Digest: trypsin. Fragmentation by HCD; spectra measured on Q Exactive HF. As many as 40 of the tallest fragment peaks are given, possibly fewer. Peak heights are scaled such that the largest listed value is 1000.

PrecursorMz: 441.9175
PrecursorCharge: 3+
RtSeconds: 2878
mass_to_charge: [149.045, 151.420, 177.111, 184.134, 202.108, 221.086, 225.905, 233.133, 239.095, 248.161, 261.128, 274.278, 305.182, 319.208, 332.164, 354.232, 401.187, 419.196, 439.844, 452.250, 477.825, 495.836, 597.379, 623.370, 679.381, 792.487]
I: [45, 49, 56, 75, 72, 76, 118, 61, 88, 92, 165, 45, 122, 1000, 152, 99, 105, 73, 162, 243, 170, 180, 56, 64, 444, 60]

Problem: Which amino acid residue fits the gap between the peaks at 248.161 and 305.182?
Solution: The gap amounts to 57.021; the matching residue is glycine (G) at residue mass 57.021.

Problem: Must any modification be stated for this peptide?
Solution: Yes. Modification list: oxidation on M1.

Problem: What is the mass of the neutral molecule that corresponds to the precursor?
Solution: The value is 1322.731 Da, the product of (m/z − 1.00728) and 3.

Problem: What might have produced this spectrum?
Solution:
1) M[Oxidation]LASLIGGIFGTK (near certain)

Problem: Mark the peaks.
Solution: a2 (233.13), y2 (248.16), b2 (261.13), y3 (305.18), b3 (332.16), b4-18 (401.19), b4 (419.20), y4 (452.25), y7 (679.38)

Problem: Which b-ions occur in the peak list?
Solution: b2, b3 and b4.